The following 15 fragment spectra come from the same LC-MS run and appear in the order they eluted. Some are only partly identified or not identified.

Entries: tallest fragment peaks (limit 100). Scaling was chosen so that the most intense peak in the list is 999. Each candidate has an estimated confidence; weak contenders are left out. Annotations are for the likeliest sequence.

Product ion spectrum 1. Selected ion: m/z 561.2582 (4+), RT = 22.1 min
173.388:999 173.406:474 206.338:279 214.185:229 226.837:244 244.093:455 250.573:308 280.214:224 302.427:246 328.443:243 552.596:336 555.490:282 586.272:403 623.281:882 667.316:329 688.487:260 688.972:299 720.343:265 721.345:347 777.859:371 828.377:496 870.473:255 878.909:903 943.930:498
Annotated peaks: 720.343 -> y11^2 | 777.859 -> y12^2 +D | 828.377 -> y13^2 +T | 552.596 -> y13^3 | 878.909 -> y14^2 +T | 586.272 -> y14^3 | 244.093 -> b2 +NE
Rank 1: NEIETTDSDYDREKLQ(deam)ER
Probability: 75%

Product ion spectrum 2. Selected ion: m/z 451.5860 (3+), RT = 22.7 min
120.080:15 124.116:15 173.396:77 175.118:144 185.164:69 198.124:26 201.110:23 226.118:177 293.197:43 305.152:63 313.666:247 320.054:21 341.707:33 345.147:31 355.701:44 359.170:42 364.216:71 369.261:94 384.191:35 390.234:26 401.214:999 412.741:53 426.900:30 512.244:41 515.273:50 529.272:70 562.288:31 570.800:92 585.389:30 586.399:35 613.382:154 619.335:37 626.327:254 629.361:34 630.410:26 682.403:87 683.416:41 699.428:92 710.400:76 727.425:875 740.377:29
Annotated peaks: 175.118 -> y1 +R | 401.214 -> y3 +PE | 201.110 -> y3^2 | 529.272 -> y4 +Q | 626.327 -> y5 +P | 313.666 -> y5^2 | 570.800 -> y9^2 | 369.261 -> b3 +VLR | 613.382 -> b5 +PF | 727.425 -> b6 +N | 364.216 -> b6^2 | 412.741 -> b7^2 +P | 384.191 -> y3-17 | 512.244 -> y4-17 | 305.152 -> y5-17^2 | 562.288 -> y9-17^2 | 710.400 -> b6-17 | 355.701 -> b6-17^2 | 185.164 -> a2 | 585.389 -> a5 | 699.428 -> a6 | 198.124 -> int(PQ-28) | 226.118 -> int(PQ) | 359.170 -> int(PFN) | 515.273 -> int(RPFN) | 120.080 -> immonium F
Rank 1: VLRPFNPQPER
Probability: 99%
Chemical formula: C61H97N19O16
From protein: Cell division protein SepF (sepF, A0A0D8FWK0)
Peptide ends: one end was not made by the enzyme

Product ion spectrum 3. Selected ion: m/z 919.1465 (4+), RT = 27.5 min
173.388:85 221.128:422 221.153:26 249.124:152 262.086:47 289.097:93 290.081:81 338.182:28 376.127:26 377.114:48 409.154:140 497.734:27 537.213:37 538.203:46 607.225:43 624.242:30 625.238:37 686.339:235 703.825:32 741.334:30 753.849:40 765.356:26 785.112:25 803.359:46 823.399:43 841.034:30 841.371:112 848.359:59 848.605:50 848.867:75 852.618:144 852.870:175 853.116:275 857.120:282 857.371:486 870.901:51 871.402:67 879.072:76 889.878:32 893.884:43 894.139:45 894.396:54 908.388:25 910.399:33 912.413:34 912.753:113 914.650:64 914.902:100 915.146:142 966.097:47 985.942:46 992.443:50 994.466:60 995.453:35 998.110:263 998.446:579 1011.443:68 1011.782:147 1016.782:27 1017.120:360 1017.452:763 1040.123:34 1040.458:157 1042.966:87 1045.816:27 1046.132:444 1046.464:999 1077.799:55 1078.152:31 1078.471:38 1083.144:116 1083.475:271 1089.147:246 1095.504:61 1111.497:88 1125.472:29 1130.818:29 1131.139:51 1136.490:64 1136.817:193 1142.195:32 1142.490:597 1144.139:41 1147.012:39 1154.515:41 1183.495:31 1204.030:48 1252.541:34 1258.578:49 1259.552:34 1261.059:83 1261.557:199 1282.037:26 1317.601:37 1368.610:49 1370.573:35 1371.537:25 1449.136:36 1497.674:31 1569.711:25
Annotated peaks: 338.182 -> y2 +YR | 686.339 -> y5 +PHN | 823.399 -> y6 +H | 994.466 -> y8 +GN | 497.734 -> y8^2 | 1095.504 -> y9 +T | 1258.578 -> y10 +Y | 753.849 -> y12^2 +TF | 870.901 -> y14^2 +SF | 985.942 -> y16^2 +TE | 1042.966 -> y17^2 +N | 1111.497 -> y18^2 +H | 741.334 -> y18^3 | 1147.012 -> y19^2 +A | 1204.030 -> y20^2 +N | 1261.059 -> y21^2 +N | 841.034 -> y21^3 | 1317.601 -> y22^2 +I | 912.413 -> y23^3 +T | 998.110 -> y25^3 +PC(cam) | 1017.120 -> y26^3 +G | 1046.132 -> y27^3 +S | 1089.147 -> y28^3 +Q(deam) | 1142.490 -> y29^3 +C(cam) | 857.120 -> y29^4 | 893.884 -> y30^4 +F | 249.124 -> b2 +TF | 409.154 -> b3 +C(cam) | 538.203 -> b4 +Q(deam) | 625.238 -> b5 +S | 1078.471 -> y9-17 | 1252.541 -> y21-17^2 | 607.225 -> b5-18 | 221.128 -> a2 | 914.650 -> precursor-18^4 | 914.902 -> precursor-17^4 | 377.114 -> int(C(cam)Q(deam)S) | 857.371 -> y29^4 13C | 871.402 -> y14^2 13C | 894.139 -> y30^4 13C | 894.396 -> y30^4 13C2 | 915.146 -> precursor-17^4 13C | 998.446 -> y25^3 13C | 1017.452 -> y26^3 13C | 1046.464 -> y27^3 13C | 1261.557 -> y21^2 13C
Rank 1: TFC(cam)Q(deam)SGPC(cam)TINNAHNTESFTFYTGNHPHNYR
Probability: 50%
Other possibilities: TFC(cam)QSGPC(cam)TIN(deam)NAHNTESFTFYTGNHPHNYR, probability 30%

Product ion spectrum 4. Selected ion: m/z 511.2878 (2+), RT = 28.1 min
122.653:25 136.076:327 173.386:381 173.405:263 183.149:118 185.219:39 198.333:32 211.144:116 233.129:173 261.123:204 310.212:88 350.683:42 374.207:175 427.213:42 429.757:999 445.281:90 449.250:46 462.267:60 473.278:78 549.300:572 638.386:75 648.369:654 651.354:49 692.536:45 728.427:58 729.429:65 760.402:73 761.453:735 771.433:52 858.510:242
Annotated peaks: 462.267 -> y4 | 549.300 -> y5 +S | 648.369 -> y6 +V | 761.453 -> y7 +L | 858.510 -> y8 +P | 429.757 -> y8^2 | 261.123 -> b2 +YP | 374.207 -> b3 +L | 473.278 -> b4 +V | 233.129 -> a2 | 445.281 -> a4 | 183.149 -> int(PL-28) | 211.144 -> int(PL) | 310.212 -> int(PLV) | 136.076 -> immonium Y
Rank 1: YPLVSSLSR
Probability: 99%
Chemical formula: C46H76N12O14
From protein: Argininosuccinate synthase (argG, A0A0D8FSV4)

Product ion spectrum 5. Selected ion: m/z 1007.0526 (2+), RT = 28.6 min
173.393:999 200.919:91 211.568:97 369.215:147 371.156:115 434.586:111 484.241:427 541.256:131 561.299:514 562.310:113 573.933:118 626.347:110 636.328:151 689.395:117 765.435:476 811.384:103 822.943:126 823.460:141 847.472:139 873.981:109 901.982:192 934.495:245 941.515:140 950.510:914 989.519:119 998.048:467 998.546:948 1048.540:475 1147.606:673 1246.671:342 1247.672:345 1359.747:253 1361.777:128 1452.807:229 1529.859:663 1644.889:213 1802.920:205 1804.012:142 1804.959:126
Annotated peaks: 561.299 -> y5 | 689.395 -> y6 +K | 847.472 -> y8 +SA | 934.495 -> y9 +S | 1048.540 -> y10 +N | 1147.606 -> y11 +V | 1246.671 -> y12 +V | 1359.747 -> y13 +L | 1529.859 -> y15 +GL | 765.435 -> y15^2 | 1644.889 -> y16 +N(deam) | 822.943 -> y16^2 | 901.982 -> y18^2 +GT | 950.510 -> y19^2 +P | 369.215 -> b4 | 484.241 -> b5 +N(deam) | 541.256 -> b6 +G | 1452.807 -> b15 | 941.515 -> y19-18^2 | 636.328 -> b7-18 | 998.048 -> precursor-18^2 | 998.546 -> precursor-17^2 | 371.156 -> int(PGTN(deam)) | 1247.672 -> y12 13C
Rank 1: LPGTN(deam)GLLVVNSSAKPSTTR
Probability: 99%
Chemical formula: C86H149N25O30
From protein: Uncharacterized protein (FEAC_08130, A0A0D8FWQ7)

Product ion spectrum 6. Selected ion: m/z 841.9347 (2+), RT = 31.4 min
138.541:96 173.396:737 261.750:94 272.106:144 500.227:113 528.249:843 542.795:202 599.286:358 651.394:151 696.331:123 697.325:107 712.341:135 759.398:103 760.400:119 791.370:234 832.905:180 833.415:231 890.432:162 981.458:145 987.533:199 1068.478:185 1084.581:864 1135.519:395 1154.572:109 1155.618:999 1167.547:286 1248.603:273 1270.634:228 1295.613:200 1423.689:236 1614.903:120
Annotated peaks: 987.533 -> y9 | 1084.581 -> y10 +P | 542.795 -> y10^2 | 1155.618 -> y11 +A | 528.249 -> b5 | 599.286 -> b6 +A | 696.331 -> b7 +P | 981.458 -> b10 +PGM | 1068.478 -> b11 +S | 1167.547 -> b12 +V | 1295.613 -> b13 +Q | 1423.689 -> b14 +Q | 833.415 -> precursor-17^2
Rank 1: M(ox)AVLD(-h2o)APPGMSVQQIK
Probability: 35%

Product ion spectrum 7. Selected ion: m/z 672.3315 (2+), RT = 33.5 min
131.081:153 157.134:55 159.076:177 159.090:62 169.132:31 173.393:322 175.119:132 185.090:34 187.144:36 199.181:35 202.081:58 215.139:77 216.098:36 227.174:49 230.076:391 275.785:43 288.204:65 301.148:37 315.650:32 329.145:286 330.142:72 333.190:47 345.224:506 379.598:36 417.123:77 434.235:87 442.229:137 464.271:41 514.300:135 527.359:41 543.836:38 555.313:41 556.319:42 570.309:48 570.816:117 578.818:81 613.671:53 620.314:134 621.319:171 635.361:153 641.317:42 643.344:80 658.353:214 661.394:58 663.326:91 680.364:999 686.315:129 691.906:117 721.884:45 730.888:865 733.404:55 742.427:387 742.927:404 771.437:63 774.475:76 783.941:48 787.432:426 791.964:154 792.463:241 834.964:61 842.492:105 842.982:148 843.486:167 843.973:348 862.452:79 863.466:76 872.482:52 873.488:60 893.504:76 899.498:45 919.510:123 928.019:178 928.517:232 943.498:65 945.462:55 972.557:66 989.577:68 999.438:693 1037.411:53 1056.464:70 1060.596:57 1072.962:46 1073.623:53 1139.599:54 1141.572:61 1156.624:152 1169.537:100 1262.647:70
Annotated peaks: 175.119 -> y1 +R | 288.204 -> y2 +L | 345.224 -> y3 +G | 658.353 -> y6 +PTD | 464.271 -> y8^2 +LR | 417.123 -> b3 +C(pyrocam)IC(cam) | 686.315 -> b5 +LR | 999.438 -> b8 +PTD | 1056.464 -> b9 +G | 1169.537 -> b10 +L | 641.317 -> y6-17 | 663.326 -> precursor-18^2
Rank 1: C(pyrocam)IC(cam)LRPTDGLR
Probability: 45%

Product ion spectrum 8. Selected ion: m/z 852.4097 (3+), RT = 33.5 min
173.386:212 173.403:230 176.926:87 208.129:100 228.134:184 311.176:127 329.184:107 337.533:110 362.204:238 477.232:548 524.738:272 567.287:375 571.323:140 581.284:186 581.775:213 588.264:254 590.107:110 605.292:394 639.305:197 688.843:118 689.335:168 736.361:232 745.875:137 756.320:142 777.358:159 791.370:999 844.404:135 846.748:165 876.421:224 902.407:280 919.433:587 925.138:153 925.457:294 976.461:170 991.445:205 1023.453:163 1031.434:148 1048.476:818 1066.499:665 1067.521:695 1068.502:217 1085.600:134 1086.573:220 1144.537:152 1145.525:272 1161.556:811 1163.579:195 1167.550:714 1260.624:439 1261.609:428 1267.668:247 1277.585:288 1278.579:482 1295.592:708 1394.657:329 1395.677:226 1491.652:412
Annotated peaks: 362.204 -> y4 | 477.232 -> y5 +N(deam) | 605.292 -> y6 +Q | 791.370 -> y7 +W | 919.433 -> y8 +Q | 1066.499 -> y9 +F | 1167.550 -> y10 +T | 1295.592 -> y11 +Q | 1394.657 -> y12 +V | 777.358 -> b7 | 876.421 -> b8 +V | 991.445 -> b9 +D | 1048.476 -> b10 +G | 524.738 -> b10^2 | 1161.556 -> b11 +I | 581.284 -> b11^2 | 1260.624 -> b12 +V | 588.264 -> y6-17 | 902.407 -> y8-17 | 1277.585 -> y11-18 | 1278.579 -> y11-17 | 639.305 -> y11-18^2 | 688.843 -> y12-18^2 | 689.335 -> y12-17^2 | 745.875 -> y13-17^2 | 1031.434 -> b10-17 | 1144.537 -> b11-17 | 736.361 -> b14-18^2 | 1145.525 -> b21-18^2 | 846.748 -> precursor-17^3 | 228.134 -> int(VQ) | 329.184 -> int(VQT)
Rank 1: FNSKGENVDGIVQTFQWQN(deam)GGTK
Probability: 98%
Chemical formula: C112H167N31O38
From protein: Leucine-binding protein domain-containing protein (FEAC_09740, A0A0D8FYA6)

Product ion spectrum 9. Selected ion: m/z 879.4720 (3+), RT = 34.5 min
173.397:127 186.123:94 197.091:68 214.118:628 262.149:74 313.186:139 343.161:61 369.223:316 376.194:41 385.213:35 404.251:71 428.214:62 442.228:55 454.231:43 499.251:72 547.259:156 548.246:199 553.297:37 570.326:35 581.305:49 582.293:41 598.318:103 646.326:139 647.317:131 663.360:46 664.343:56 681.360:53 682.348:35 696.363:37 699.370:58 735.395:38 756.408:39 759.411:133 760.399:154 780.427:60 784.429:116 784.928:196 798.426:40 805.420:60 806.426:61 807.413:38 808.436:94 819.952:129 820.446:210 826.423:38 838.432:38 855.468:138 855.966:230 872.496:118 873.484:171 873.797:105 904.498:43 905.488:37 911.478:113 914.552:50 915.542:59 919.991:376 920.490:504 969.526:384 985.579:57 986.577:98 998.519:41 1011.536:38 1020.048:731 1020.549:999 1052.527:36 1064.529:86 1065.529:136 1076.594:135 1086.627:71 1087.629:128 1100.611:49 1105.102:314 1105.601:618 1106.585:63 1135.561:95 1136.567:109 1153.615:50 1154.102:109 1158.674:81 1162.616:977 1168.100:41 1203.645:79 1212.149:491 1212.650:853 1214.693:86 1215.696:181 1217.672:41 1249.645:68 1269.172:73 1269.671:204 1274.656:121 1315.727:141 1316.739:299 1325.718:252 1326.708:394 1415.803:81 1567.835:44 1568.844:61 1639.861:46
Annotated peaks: 262.149 -> y2 +SR | 376.194 -> y3 +N | 547.259 -> y5 +GN | 646.326 -> y6 +V | 759.411 -> y7 +L | 872.496 -> y8 +L | 985.579 -> y9 +I | 1100.611 -> y10 +N(deam) | 1326.708 -> y12 +PE | 756.408 -> y14^2 +GK | 1568.844 -> y15 +G | 784.928 -> y15^2 | 1639.861 -> y16 +A | 820.446 -> y16^2 | 855.966 -> y17^2 +A | 919.991 -> y18^2 +Q | 969.526 -> y19^2 +V | 1020.048 -> y20^2 +T | 1076.594 -> y21^2 +L | 1105.102 -> y22^2 +G | 1162.616 -> y23^2 +N(deam) | 1212.149 -> y24^2 +V | 808.436 -> y24^3 | 1269.172 -> y25^2 +N | 214.118 -> b2 +VN | 313.186 -> b3 +V | 428.214 -> b4 +N(deam) | 598.318 -> b6 +GL | 699.370 -> b7 +T | 798.426 -> b8 +V | 826.423 -> b17^2 | 855.468 -> y8-17 | 911.478 -> y18-17^2 | 1011.536 -> y20-17^2 | 1153.615 -> y23-18^2 | 1154.102 -> y23-17^2 | 1203.645 -> y24-17^2 | 197.091 -> b2-17 | 681.360 -> b7-18 | 682.348 -> b7-17 | 780.427 -> b8-18 | 760.399 -> b16-17^2 | 186.123 -> a2 | 570.326 -> a6 | 873.484 -> precursor-18^3 | 873.797 -> precursor-17^3 | 920.490 -> y18^2 13C | 1020.549 -> y20^2 13C | 1105.601 -> y22^2 13C | 1212.650 -> y24^2 13C | 1269.671 -> y25^2 13C
Rank 1: VNVN(deam)GLTVQAAGGKPEN(deam)ILLVGNNSR
Probability: 90%
Other possibilities: VNVN(deam)GLTVQ(deam)AAGGKPENILLVGNNSR, probability 5%
Chemical formula: C112H190N34O39
From protein: Putative transcriptional regulator YvhJ (yvhJ, A0A0D8FXJ1)

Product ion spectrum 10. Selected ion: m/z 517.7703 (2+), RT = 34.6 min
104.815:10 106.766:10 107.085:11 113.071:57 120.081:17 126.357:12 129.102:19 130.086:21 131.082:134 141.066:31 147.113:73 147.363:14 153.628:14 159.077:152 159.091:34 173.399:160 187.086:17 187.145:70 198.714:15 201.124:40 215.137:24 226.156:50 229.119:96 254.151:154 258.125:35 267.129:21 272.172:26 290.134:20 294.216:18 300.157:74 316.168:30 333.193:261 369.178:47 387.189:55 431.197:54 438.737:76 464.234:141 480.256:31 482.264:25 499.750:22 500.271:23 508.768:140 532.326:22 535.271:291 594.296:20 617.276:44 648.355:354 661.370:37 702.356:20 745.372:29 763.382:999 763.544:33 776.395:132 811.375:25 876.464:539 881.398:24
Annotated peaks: 147.113 -> y1 +K | 333.193 -> y2 +W | 464.234 -> y3 +M | 535.271 -> y4 +A | 648.355 -> y5 +L | 763.382 -> y6 +D | 876.464 -> y7 +I | 438.737 -> y7^2 | 159.077 -> b2 +GT | 387.189 -> b4 +ID | 500.271 -> b5 +L | 702.356 -> b7 +AM | 129.102 -> y1-18 | 130.086 -> y1-17 | 316.168 -> y2-17 | 745.372 -> y6-18 | 480.256 -> y8-18^2 | 141.066 -> b2-18 | 254.151 -> b3-18 | 369.178 -> b4-18 | 482.264 -> b5-18 | 131.082 -> a2 | 508.768 -> precursor-18^2 | 187.145 -> int(TI-28) | 201.124 -> int(ID-28) | 215.137 -> int(TI) | 229.119 -> int(ID) | 300.157 -> int(DLA) | 431.197 -> int(DLAM) | 159.091 -> immonium W
Rank 1: GTIDLAMWK
Probability: 99%
Chemical formula: C47H75N11O13S
From protein: Phage tail sheath protein (FEAC_28460, A0A0D8FR14)
Peptide ends: one end was not made by the enzyme

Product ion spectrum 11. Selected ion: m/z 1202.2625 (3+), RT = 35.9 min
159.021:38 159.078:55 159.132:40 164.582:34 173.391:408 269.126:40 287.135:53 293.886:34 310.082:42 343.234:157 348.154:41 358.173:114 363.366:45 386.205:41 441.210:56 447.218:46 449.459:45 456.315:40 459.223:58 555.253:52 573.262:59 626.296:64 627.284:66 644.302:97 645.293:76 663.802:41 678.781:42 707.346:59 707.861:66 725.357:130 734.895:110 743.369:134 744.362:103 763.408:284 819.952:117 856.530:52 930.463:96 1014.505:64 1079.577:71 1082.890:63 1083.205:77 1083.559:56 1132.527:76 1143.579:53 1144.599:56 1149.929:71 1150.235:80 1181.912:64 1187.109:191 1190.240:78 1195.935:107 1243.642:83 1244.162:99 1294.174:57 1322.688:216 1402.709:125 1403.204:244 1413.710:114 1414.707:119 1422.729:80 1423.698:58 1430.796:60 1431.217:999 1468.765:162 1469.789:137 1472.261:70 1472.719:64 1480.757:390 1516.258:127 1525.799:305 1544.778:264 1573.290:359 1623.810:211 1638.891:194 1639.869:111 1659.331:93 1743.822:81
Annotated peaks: 343.234 -> y3 +PVK | 456.315 -> y4 +L | 856.530 -> y8 | 1468.765 -> y13 | 734.895 -> y13^2 | 1525.799 -> y14 +G | 763.408 -> y14^2 | 1638.891 -> y15 +L | 819.952 -> y15^2 | 1079.577 -> y19^2 | 1143.579 -> y20^2 +Q | 1187.109 -> y21^2 +S | 1243.642 -> y22^2 +I | 1294.174 -> y23^2 +T | 1322.688 -> y24^2 +G | 1402.709 -> y25^2 +C(cam) | 1431.217 -> y26^2 +G | 1480.757 -> y27^2 +V | 1516.258 -> y28^2 +A | 1544.778 -> y29^2 +G | 1573.290 -> y30^2 +G | 1623.810 -> y31^2 +T | 1659.331 -> y32^2 +A | 159.078 -> b2 +AS | 287.135 -> b3 +Q | 358.173 -> b4 +A | 459.223 -> b5 +T | 573.262 -> b7 +GG | 644.302 -> b8 +A | 743.369 -> b9 +V | 269.126 -> b3-18 | 441.210 -> b5-18 | 555.253 -> b7-18 | 626.296 -> b8-18 | 627.284 -> b8-17 | 725.357 -> b9-18 | 1195.935 -> precursor-18^3 | 1403.204 -> y25^2 13C
Rank 1: ASQATGGAVGC(cam)GTISQYQ(deam)QVLGPNYTHAVETLPVK at M+1
Probability: 90%
Chemical formula: C156H247N43O53S
From protein: Foldase protein PrsA (prsA, A0A0D8FUV8)

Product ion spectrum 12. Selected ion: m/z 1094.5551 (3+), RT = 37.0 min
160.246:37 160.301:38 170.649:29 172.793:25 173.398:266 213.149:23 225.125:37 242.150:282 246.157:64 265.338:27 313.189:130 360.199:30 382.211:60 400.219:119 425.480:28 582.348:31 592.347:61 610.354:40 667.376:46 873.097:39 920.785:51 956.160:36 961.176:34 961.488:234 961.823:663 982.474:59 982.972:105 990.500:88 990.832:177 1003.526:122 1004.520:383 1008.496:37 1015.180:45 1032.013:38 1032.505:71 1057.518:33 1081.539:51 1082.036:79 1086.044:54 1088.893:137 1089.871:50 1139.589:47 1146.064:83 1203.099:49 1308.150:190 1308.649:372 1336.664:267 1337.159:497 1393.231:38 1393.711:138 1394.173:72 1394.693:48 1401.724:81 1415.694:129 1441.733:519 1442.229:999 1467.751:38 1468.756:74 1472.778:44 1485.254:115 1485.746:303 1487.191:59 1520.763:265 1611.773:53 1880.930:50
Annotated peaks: 246.157 -> y2 +AR | 360.199 -> y3 +N | 1004.520 -> y9 | 1415.694 -> y13 | 982.474 -> y17^2 | 1032.013 -> y18^2 +V | 1081.539 -> y19^2 +V | 1146.064 -> y20^2 +E | 1308.150 -> y23^2 +PNL | 1336.664 -> y24^2 +G | 1441.733 -> y26^2 +PL | 1485.254 -> y27^2 +S | 990.500 -> y27^3 | 1520.763 -> y28^2 +A | 242.150 -> b2 +LQ | 313.189 -> b3 +A | 400.219 -> b4 +S | 610.354 -> b6 +PL | 667.376 -> b7 +G | 1139.589 -> b21^2 | 225.125 -> b2-17 | 382.211 -> b4-18 | 592.347 -> b6-18 | 1088.893 -> precursor-17^3 | 982.972 -> y17^2 13C | 990.832 -> y27^3 13C | 1032.505 -> y18^2 13C | 1082.036 -> y19^2 13C | 1308.649 -> y23^2 13C | 1337.159 -> y24^2 13C | 1442.229 -> y26^2 13C | 1485.746 -> y27^2 13C
Rank 1: LQASPLGPNLEVVNYRDPQADPLYGVN(deam)NAR
Probability: 65%
Other possibilities: LQASPLGPNLEVVNYRDPQADPLYGVNN(deam)AR, probability 10%

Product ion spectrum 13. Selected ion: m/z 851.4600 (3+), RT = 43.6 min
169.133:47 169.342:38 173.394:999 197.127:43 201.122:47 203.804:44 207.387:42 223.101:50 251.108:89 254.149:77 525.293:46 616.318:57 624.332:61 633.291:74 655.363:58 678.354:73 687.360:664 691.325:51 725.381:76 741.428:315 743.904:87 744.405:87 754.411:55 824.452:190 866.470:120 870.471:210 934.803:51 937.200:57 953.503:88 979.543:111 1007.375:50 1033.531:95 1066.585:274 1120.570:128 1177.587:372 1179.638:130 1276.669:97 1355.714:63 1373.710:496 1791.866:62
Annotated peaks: 741.428 -> y6 | 870.471 -> y7 +E | 1033.531 -> y8 +Y | 1120.570 -> y9 +S | 1177.587 -> y10 +G | 1276.669 -> y11 +V | 1373.710 -> y12 +P | 687.360 -> y12^2 | 743.904 -> y13^2 +I | 201.122 -> b2 +IS | 725.381 -> b7 | 824.452 -> b8 +V | 1066.585 -> b10 +LE | 1355.714 -> y12-18 | 678.354 -> y12-18^2 | 169.133 -> int(PV-28) | 197.127 -> int(PV) | 254.149 -> int(PVG) | 633.291 -> int(PVGSYE) | 744.405 -> y13^2 13C
Rank 1: ISPQVAEVLEIPVGSYEPNQ(deam)LIR
Probability: 50%
Other possibilities: ISPQVAEVLEIPVGSYEPN(deam)QLIR, probability 45%
From protein: NAD-specific glutamate dehydrogenase (gdhB, A0A0D8FYP6)

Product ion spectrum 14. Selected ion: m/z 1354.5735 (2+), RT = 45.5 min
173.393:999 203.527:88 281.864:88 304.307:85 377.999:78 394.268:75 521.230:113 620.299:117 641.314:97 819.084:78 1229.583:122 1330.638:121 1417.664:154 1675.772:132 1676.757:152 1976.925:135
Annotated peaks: 521.230 -> y3 +C(cam)WR | 620.299 -> y4 +V | 1229.583 -> y9 | 1330.638 -> y10 +T | 1417.664 -> y11 +S | 1675.772 -> y13 +EE
Rank 1: MN(deam)QQTQDWEESTSFFEVVC(cam)WR
Probability: 50%
Other possibilities: MNQQTQ(deam)DWEESTSFFEVVC(cam)WR, probability 15%; MNQQ(deam)TQDWEESTSFFEVVC(cam)WR, probability 10%; MNQ(deam)QTQDWEESTSFFEVVC(cam)WR, probability 10%
From protein: Single-stranded DNA-binding protein (ssb, A0A0D8FW67)

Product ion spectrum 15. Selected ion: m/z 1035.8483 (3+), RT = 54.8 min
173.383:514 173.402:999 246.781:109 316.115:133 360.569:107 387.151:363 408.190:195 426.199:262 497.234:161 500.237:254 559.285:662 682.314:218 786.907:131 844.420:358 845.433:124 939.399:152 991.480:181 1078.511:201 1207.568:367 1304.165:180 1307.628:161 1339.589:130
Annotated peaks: 559.285 -> y5 | 844.420 -> y8 +GDL | 991.480 -> y9 +F | 1078.511 -> y10 +S | 1207.568 -> y11 +E | 316.115 -> b3 +ADE | 387.151 -> b4 +A | 500.237 -> b5 +I
Rank 1: ADEAIPYEVVGVEAVGSLVESFGDLPADTR
Probability: 90%
Chemical formula: C137H213N33O49
From protein: Lysine--tRNA ligase (lysS, A0A0D8FV51)
Peptide ends: one end was not made by the enzyme

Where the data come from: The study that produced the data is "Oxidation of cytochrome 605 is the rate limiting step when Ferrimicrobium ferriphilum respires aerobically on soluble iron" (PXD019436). The biological source of the sample is Ferrimicrobium acidiphilum DSM 19497. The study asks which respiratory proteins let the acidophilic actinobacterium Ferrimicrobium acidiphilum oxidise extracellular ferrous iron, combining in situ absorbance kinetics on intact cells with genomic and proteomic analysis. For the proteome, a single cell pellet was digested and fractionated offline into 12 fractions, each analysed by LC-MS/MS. Sample details: run type: fraction series; strain: DSM 19497; material: cells; fraction: basic reverse phase fraction 11. Peptides were generated by digestion with trypsin. Peptides were fragmented with HCD and the spectra were recorded on Orbitrap Fusion.